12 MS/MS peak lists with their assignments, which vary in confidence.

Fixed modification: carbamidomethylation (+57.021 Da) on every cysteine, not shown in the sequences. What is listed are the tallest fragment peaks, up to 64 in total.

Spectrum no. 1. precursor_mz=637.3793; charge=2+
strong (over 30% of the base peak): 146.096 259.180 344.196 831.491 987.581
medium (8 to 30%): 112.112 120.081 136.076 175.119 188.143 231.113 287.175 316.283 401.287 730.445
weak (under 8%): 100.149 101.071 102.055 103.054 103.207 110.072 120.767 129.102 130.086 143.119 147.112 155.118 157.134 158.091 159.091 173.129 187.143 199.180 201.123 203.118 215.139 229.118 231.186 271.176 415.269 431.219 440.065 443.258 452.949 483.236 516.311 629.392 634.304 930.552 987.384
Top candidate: (+26)-LFGVTTLDILR
Posterior probability: 85%
Precursor neutral mass: 1272.744 Da
Marked peaks: [(259.180, "a2"), (987.581, "y9"), (831.491, "y7"), (344.196, "b3"), (287.175, "b2"), (401.287, "y3"), (120.081, "immonium F"), (175.119, "y1"), (730.445, "y6"), (112.112, "a1"), (415.269, "a4"), (930.552, "y8"), (629.392, "y5"), (516.311, "y4"), (215.139, "internal TL"), (271.176, "y2-NH3"), (187.143, "internal TL-CO"), (229.118, "internal LD"), (158.091, "y1-NH3"), (173.129, "internal VT-CO"), (201.123, "internal VT"), (443.258, "b4")]

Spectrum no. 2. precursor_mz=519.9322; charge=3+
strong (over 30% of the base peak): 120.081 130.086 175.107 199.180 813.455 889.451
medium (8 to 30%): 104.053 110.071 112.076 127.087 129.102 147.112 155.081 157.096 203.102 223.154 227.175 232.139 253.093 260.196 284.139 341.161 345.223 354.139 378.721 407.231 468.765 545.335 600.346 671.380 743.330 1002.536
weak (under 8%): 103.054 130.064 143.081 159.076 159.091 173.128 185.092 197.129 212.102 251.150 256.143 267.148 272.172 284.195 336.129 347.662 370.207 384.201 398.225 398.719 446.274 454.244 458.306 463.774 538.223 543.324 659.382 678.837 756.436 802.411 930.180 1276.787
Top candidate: VTTDHISMAGPWLK via the M+2 peak
Posterior probability: 90%
Precursor neutral mass: 1556.775 Da (M+2 peak)
Marked peaks: [(130.086, "y1-NH3"), (889.451, "y8"), (110.071, "immonium H"), (354.139, "internal TDH"), (147.112, "y1"), (260.196, "y2"), (129.102, "y1-H2O"), (671.380, "y6"), (600.346, "y5"), (1002.536, "y9"), (341.161, "internal GPW"), (104.053, "immonium M"), (802.411, "y7"), (173.128, "a2"), (543.324, "y4"), (336.129, "internal TDH-H2O"), (159.091, "immonium W"), (272.172, "y4^2"), (446.274, "y3"), (454.244, "internal GPWL")]

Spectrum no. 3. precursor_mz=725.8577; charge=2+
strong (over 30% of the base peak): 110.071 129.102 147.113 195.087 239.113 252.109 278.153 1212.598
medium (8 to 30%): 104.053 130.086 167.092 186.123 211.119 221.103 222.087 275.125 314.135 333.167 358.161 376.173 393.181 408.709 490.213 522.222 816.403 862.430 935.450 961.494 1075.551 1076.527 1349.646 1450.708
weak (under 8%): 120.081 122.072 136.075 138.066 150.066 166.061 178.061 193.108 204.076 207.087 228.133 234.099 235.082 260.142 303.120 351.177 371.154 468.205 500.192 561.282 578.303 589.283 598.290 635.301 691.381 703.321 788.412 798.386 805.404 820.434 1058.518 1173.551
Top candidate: unknown
Precursor neutral mass: 1449.701 Da

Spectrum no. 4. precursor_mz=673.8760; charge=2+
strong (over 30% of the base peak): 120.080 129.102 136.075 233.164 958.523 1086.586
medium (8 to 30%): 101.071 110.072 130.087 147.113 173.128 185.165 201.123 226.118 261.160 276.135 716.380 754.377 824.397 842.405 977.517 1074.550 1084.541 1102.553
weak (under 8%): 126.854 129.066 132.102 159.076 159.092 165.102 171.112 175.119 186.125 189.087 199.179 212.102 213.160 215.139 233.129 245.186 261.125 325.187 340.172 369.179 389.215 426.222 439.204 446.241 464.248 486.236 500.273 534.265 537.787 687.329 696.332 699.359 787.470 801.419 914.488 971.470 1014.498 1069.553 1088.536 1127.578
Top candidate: IFQGNRPTTSIL
Posterior probability: 99%
Precursor neutral mass: 1345.737 Da; Specificity: one end was not made by the enzyme
Marked peaks: [(120.080, "immonium F"), (233.164, "a2"), (958.523, "y9"), (1086.586, "y10"), (261.160, "b2"), (1084.541, "b10-H2O"), (101.071, "immonium Q"), (173.128, "internal SI-CO"), (1102.553, "b10"), (201.123, "internal SI"), (276.135, "internal FQ"), (716.380, "b6"), (132.102, "y1"), (245.186, "y2"), (389.215, "b3"), (1069.553, "y10-NH3"), (500.273, "internal PTTSI"), (914.488, "b8"), (699.359, "b6-NH3"), (189.087, "internal TS"), (787.470, "y7"), (446.241, "b4")]

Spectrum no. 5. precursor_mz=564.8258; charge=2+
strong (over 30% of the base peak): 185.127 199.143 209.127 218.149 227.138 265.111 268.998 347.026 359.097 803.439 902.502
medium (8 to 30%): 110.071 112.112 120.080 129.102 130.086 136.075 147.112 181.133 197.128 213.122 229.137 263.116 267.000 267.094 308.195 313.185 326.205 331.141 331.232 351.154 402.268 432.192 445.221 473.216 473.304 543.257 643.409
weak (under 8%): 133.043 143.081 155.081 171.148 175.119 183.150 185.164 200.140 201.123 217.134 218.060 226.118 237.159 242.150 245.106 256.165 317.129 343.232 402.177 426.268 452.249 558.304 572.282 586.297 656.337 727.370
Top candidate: (+26)-LSVCGIAALAK
Posterior probability: 90%
Precursor neutral mass: 1127.637 Da
Marked peaks: [(199.143, "a2"), (209.127, "b2-H2O"), (227.138, "b2"), (803.439, "y8"), (902.502, "y9"), (185.127, "internal IA"), (218.149, "y2"), (643.409, "y7"), (129.102, "y1-H2O"), (112.112, "a1"), (147.112, "y1"), (308.195, "b3-H2O"), (313.185, "internal GIAA"), (473.304, "y5"), (130.086, "y1-NH3"), (331.232, "y3"), (331.141, "internal CGI"), (543.257, "b5"), (402.268, "y4"), (326.205, "b3"), (256.165, "internal IAA"), (656.337, "b6"), (201.123, "y2-NH3"), (237.159, "y5^2"), (218.060, "internal CG"), (242.150, "internal GIA"), (200.140, "y2-H2O"), (133.043, "immonium C(cam)"), (402.177, "internal CGIA"), (143.081, "internal AA"), (727.370, "b7")]

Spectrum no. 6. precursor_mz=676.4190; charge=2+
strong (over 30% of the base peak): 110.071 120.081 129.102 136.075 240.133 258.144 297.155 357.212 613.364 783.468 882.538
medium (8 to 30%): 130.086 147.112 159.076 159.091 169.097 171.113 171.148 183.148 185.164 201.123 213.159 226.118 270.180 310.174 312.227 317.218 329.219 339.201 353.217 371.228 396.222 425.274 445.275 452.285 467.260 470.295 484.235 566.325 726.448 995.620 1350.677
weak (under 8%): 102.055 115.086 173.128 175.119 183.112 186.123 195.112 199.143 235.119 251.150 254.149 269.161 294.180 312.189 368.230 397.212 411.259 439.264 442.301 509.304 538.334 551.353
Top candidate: GTVVLVGLPAGAVAK
Posterior probability: 99%
Precursor neutral mass: 1350.823 Da; Specificity: one end was not made by the enzyme
Marked peaks: [(613.364, "y7"), (783.468, "y9"), (240.133, "b3-H2O"), (882.538, "y10"), (129.102, "y1-H2O"), (258.144, "b3"), (297.155, "internal PAGA"), (357.212, "b4"), (467.260, "internal PAGAVA"), (396.222, "internal PAGAV"), (213.159, "internal VL"), (995.620, "y11"), (147.112, "y1"), (452.285, "b5-H2O"), (226.118, "internal PAG"), (130.086, "y1-NH3"), (185.164, "internal VL-CO"), (470.295, "b5"), (270.180, "internal LVG"), (726.448, "y8"), (329.219, "a4"), (371.228, "y4-NH3"), (339.201, "b4-H2O"), (171.148, "internal VV-CO"), (169.097, "internal PA"), (445.275, "y5"), (312.227, "internal VVL"), (317.218, "y3"), (201.123, "y2-NH3"), (159.076, "b2"), (171.113, "internal GL"), (199.143, "internal VV"), (442.301, "a5"), (551.353, "b6-H2O")]

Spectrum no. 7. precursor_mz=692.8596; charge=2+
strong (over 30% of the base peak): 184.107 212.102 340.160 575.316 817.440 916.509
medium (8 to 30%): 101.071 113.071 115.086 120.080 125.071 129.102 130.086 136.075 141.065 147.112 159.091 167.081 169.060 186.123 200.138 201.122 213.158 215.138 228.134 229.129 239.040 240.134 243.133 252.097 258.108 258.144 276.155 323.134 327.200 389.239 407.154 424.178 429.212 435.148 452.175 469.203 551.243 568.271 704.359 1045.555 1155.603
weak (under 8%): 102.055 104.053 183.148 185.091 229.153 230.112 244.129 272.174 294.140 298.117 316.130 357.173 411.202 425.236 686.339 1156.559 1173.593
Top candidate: (+26)-ANQEVLEWLEK
Posterior probability: 80%
Precursor neutral mass: 1383.705 Da
Marked peaks: [(212.102, "b2"), (817.440, "y6"), (184.107, "a2"), (575.316, "y4"), (340.160, "b3"), (916.509, "y7"), (389.239, "y3"), (469.203, "b4"), (159.091, "immonium W"), (452.175, "b4-NH3"), (276.155, "y2"), (147.112, "y1"), (129.102, "y1-H2O"), (323.134, "b3-NH3"), (429.212, "internal LEW"), (704.359, "y5"), (258.144, "y2-H2O"), (1045.555, "y8"), (243.133, "internal LE"), (568.271, "b5"), (130.086, "y1-NH3"), (101.071, "immonium Q"), (258.108, "internal QE"), (215.138, "internal LE-CO"), (551.243, "b5-NH3"), (213.158, "internal VL"), (1155.603, "y9-H2O"), (298.117, "internal EW-H2O"), (230.112, "internal QE-CO"), (102.055, "immonium E"), (411.202, "internal LEW-H2O"), (316.130, "internal EW"), (357.173, "internal QEV")]

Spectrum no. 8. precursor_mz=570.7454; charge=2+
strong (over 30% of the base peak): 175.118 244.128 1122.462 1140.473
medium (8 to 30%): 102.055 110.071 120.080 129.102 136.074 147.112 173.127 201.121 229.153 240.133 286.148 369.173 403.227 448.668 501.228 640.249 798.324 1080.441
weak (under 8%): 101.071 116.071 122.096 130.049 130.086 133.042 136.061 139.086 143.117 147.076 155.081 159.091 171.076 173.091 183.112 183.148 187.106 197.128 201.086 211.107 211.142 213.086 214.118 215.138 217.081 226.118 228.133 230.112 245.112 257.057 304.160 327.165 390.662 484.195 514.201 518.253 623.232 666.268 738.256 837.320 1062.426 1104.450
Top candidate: LNDIEDVER with a calcium ion in place of two protons (+37.947 Da) (unlocalised)
Posterior probability: 90%
Precursor neutral mass: 1139.476 Da
Marked peaks: [(1140.473, "precursor"), (175.118, "y1"), (798.324, "y6"), (286.148, "y2-H2O"), (102.055, "immonium E"), (448.668, "y7-NH3^2"), (501.228, "y4-NH3"), (403.227, "y3"), (623.232, "b5"), (738.256, "b6"), (518.253, "y4"), (837.320, "b7"), (514.201, "y8^2"), (304.160, "y2"), (390.662, "y6-H2O^2"), (228.133, "b2"), (211.107, "b2-NH3")]

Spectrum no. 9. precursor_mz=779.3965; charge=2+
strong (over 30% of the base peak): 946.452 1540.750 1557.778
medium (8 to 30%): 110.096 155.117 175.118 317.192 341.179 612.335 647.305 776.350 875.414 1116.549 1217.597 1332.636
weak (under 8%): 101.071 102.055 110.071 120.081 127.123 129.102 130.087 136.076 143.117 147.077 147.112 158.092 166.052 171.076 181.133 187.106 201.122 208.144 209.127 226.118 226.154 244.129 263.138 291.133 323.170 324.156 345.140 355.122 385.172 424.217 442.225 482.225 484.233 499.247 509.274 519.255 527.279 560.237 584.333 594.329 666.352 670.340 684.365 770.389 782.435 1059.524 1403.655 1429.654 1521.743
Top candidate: (+26)-KADTGIAVEGASDAAR
Posterior probability: 90%
Precursor neutral mass: 1556.778 Da
Marked peaks: [(1557.778, "precursor"), (946.452, "y10"), (155.117, "b1"), (317.192, "y3"), (647.305, "y7"), (1116.549, "y12"), (875.414, "y9"), (776.350, "y8"), (341.179, "b3"), (1332.636, "y14"), (1217.597, "y13"), (612.335, "b6"), (175.118, "y1"), (127.123, "a1"), (226.154, "b2"), (584.333, "a6"), (1403.655, "y15"), (499.247, "b5"), (324.156, "b3-NH3"), (1059.524, "y11"), (782.435, "b8"), (770.389, "precursor-H2O^2"), (482.225, "b5-NH3"), (158.092, "y1-NH3"), (208.144, "b2-H2O"), (424.217, "b4-H2O"), (442.225, "b4"), (102.055, "immonium E"), (209.127, "b2-NH3"), (666.352, "b7-NH3"), (323.170, "b3-H2O"), (519.255, "y5"), (345.140, "internal ADTG"), (594.329, "b6-H2O")]

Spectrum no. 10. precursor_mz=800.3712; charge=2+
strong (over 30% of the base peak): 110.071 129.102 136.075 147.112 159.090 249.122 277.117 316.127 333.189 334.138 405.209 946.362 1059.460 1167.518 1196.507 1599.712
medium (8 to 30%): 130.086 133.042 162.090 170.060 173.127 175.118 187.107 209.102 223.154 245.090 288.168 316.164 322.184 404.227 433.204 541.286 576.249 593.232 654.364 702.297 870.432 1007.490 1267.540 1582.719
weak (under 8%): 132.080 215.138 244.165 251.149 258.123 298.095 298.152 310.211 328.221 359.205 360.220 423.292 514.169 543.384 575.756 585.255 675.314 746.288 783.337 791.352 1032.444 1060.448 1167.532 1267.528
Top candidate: (+26)-YSGVCHTDLHAWK
Posterior probability: 90%
Precursor neutral mass: 1598.728 Da
Marked peaks: [(110.071, "immonium H"), (334.138, "b3"), (249.122, "a2"), (1196.507, "b10"), (333.189, "y2"), (129.102, "y1-H2O"), (147.112, "y1"), (316.127, "b3-H2O"), (946.362, "b8"), (159.090, "immonium W"), (405.209, "a4"), (1059.460, "b9"), (277.117, "b2"), (136.075, "immonium Y"), (404.227, "y3"), (130.086, "y1-NH3"), (654.364, "y5"), (162.090, "a1"), (1267.540, "b11"), (1007.490, "y8"), (541.286, "y4"), (870.432, "y7"), (433.204, "b4"), (209.102, "internal HA"), (322.184, "internal LHA"), (133.042, "immonium C(cam)"), (316.164, "y2-NH3"), (593.232, "b5"), (223.154, "internal LH-CO"), (514.169, "internal CHTD"), (1167.532, "y9"), (298.095, "internal CH"), (251.149, "internal LH"), (575.756, "y9-NH3^2"), (791.352, "precursor-H2O^2"), (258.123, "internal AW")]

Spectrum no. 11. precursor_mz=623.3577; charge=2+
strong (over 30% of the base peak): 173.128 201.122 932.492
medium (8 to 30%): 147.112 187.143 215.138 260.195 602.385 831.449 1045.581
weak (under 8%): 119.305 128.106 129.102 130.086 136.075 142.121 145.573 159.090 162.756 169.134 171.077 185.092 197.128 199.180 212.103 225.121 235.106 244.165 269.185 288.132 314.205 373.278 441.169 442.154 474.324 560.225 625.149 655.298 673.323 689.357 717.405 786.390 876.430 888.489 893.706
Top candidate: SLITNDGATILK
Posterior probability: 99%
Precursor neutral mass: 1244.701 Da; Specificity: one end was not made by the enzyme
Marked peaks: [(173.128, "a2"), (201.122, "b2"), (932.492, "y9"), (831.449, "y8"), (215.138, "internal IT"), (602.385, "y6"), (1045.581, "y10"), (187.143, "internal IT-CO"), (147.112, "y1"), (260.195, "y2"), (717.405, "y7"), (474.324, "y4"), (373.278, "y3"), (130.086, "y1-NH3"), (129.102, "y1-H2O"), (314.205, "b3"), (197.128, "internal IT-H2O")]

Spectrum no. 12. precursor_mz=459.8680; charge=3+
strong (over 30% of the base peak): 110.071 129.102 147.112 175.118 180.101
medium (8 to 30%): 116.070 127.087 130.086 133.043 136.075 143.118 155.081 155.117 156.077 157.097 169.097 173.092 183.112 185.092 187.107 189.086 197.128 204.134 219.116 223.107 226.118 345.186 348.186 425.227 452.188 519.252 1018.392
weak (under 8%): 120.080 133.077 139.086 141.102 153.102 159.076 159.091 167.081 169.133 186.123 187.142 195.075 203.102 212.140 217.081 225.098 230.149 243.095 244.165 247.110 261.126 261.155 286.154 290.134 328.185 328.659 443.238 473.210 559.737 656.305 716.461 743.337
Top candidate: LM(ox)VDCSHGNSNK
Posterior probability: 99%
Precursor neutral mass: 1376.582 Da; Specificity: one end was not made by the enzyme
Marked peaks: [(129.102, "y1-H2O"), (110.071, "immonium H"), (147.112, "y1"), (1018.392, "y9"), (130.086, "y1-NH3"), (519.252, "y5"), (197.128, "b2-CH4SO"), (452.188, "y8^2"), (223.107, "y4-NH3^2"), (348.186, "y3"), (133.043, "immonium C(cam)"), (261.126, "b2"), (743.337, "y7"), (656.305, "y6"), (328.659, "y6^2"), (261.155, "y2")]

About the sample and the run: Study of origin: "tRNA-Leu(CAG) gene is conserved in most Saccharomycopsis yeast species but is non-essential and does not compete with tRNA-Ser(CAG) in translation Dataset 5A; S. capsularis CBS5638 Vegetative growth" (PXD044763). The sample originates from Saccharomycopsis capsularis. The study asks whether the tRNA-Leu(CAG) gene retained in Saccharomycopsis yeasts takes part in translation of CUG codons, which are normally read as serine. This dataset holds proteomics of S. capsularis strain CBS5638 grown vegetatively, with peptide fractions and a whole cell lysate analysed to check whether CUG sites are translated as Ser or Leu. The peptides result from digestion with trypsin. Spectra from Q Exactive. Processing: isotope clusters collapsed and converted to charge 1; other peaks left as measured.